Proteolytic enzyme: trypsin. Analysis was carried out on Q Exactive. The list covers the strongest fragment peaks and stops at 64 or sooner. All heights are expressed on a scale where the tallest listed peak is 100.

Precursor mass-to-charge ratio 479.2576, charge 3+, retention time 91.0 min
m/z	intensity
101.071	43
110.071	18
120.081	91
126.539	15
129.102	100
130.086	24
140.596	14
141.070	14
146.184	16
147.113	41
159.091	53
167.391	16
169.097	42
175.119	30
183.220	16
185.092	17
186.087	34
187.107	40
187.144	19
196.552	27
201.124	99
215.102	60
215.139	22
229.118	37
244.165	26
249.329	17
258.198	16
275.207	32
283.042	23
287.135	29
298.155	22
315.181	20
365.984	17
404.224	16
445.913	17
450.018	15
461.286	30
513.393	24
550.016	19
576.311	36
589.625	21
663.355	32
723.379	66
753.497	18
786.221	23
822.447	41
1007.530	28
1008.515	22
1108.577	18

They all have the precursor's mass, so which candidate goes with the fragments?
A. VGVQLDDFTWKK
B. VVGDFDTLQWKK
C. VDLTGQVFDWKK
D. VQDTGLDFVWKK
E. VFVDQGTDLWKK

C. The matched b and y ions number 3 for A, 3 for B, 9 for C, 4 for D and 3 for E.

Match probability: 99%
Identified fragments: 147.113 [y1]; 275.207 [y2]; 461.286 [y3]; 576.311 [y4]; 723.379 [y5]; 822.447 [y6]; 1007.530 [y8]; 1108.577 [y9]; 215.102 [b2]; 129.102 [y1-H2O]; 130.086 [y1-NH3]; 187.107 [a2]; 287.135 [int. TGQ]; 101.071 [immonium Q]; 120.081 [immonium F]; 159.091 [immonium W]